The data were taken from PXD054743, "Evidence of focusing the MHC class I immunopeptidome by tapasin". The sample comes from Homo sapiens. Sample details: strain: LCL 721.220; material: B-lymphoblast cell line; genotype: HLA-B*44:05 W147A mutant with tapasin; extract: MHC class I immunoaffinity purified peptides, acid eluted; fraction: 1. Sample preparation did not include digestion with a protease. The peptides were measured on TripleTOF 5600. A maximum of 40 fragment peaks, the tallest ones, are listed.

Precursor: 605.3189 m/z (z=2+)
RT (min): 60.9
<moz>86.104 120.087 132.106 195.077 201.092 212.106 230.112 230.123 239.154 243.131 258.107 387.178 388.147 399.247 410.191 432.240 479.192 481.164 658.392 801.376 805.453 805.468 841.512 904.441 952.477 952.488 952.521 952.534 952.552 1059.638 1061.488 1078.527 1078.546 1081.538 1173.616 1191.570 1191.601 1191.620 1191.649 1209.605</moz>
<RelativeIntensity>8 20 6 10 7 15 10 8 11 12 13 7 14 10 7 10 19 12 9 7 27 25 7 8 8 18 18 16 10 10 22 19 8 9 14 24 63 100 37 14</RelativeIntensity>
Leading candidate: QEFFQRLEL
Assignment confidence: very strong, 99%
Alternative assignments: n/a
PTMs: none; Molecular formula: C56H84N14O16; Theoretical neutral mass: 1208.6190 Da; Error: +3.5 ppm; Intensity explained: 19%; Backbone bonds with an ion: 4 of 8; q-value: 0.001; From protein: Probable arginine--tRNA ligase, mitochondrial (RARS2, Q5T160); Species: Homo sapiens; Residues the ladder does not order: Q1-E2, Q5-E8
Annotated peaks: 230.112 (a2), 243.131 (y2-H2O), 258.107 (b2), 388.147 (b3-NH3), 410.191 (b6-NH3(2+)), 658.392 (y5), 805.453 (y6), 952.521 (y7), 1078.527 (b8)